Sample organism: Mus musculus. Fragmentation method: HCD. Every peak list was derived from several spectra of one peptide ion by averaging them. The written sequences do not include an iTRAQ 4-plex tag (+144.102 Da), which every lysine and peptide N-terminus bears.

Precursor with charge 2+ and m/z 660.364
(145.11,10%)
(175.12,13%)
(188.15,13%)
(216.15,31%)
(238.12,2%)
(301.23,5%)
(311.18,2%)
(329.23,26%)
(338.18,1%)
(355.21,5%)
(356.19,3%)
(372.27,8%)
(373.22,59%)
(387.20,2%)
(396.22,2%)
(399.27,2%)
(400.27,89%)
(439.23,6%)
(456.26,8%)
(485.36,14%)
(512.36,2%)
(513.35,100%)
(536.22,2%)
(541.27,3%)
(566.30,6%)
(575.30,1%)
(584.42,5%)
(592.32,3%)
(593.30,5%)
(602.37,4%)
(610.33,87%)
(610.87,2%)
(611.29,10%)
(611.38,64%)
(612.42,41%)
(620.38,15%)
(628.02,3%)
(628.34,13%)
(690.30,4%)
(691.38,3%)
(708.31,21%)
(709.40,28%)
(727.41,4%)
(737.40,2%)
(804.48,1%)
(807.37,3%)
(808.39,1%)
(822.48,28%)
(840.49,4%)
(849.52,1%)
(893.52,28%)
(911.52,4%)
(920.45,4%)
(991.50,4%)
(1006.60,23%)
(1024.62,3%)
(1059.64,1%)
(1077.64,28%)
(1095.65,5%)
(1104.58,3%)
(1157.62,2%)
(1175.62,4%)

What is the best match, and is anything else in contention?
ALALVPGT[+79.9663]PTR
ID confidence: very high
Next best: none

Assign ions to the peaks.
145.11 -> intact tag | 175.12 -> y1 | 188.15 -> a1 | 216.15 -> b1 | 301.23 -> a2 | 329.23 -> b2 | 355.21 -> y3-H2O | 356.19 -> y3-NH3 | 372.27 -> a3 | 373.22 -> y3 | 400.27 -> b3 | 456.26 -> y4-H3PO4 | 485.36 -> a4 | 513.35 -> b4 | 536.22 -> y4-H2O | 584.42 -> a5 | 610.33 -> y6-H3PO4 | 612.42 -> b5 | 690.30 -> y6-H2O | 708.31 -> y6 | 709.40 -> y7-H3PO4 | 807.37 -> y7 | 822.48 -> y8-H3PO4 | 893.52 -> y9-H3PO4 | 920.45 -> y8 | 991.50 -> y9 | 1006.60 -> y10-H3PO4 | 1104.58 -> y10

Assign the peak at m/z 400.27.
Identity of m/z 400.27: b3 - the first 3 residues (ALA), charge 1+.

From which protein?
Microtubule-associated protein 1A (Map1a, Q9QYR6), residues 2175 to 2185.